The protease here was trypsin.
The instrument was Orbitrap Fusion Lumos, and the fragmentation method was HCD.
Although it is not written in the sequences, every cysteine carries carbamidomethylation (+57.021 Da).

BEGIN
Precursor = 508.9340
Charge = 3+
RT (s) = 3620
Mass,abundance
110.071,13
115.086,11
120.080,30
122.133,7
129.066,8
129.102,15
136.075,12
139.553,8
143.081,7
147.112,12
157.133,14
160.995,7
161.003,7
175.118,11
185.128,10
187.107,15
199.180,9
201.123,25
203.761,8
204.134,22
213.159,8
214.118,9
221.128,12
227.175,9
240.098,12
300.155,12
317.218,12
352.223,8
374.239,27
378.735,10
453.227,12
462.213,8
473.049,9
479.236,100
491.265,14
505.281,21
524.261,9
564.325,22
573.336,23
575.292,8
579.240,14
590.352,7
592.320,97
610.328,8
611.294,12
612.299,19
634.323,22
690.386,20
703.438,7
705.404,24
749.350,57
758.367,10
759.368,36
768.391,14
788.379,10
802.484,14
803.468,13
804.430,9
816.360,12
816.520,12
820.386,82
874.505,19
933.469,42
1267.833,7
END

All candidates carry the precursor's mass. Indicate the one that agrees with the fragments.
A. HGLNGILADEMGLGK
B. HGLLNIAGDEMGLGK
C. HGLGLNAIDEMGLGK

A (HGLNGILADEMGLGK).

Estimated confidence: 99%
What each peak is:
110.071  immonium H
129.102  y1-H2O+
147.112  y1+
157.133  internal LA-CO
185.128  internal LA
187.107  y2-NH3+
199.180  internal IL-CO
204.134  y2+
227.175  internal IL
300.155  internal LAD
317.218  y3+
374.239  y4+
462.213  b5-NH3+
479.236  b5+
505.281  y5+
564.325  a6+
575.292  b6-NH3+
592.320  b6+
634.323  y6+
705.404  b7+
749.350  y7+
820.386  y8+
933.469  y9+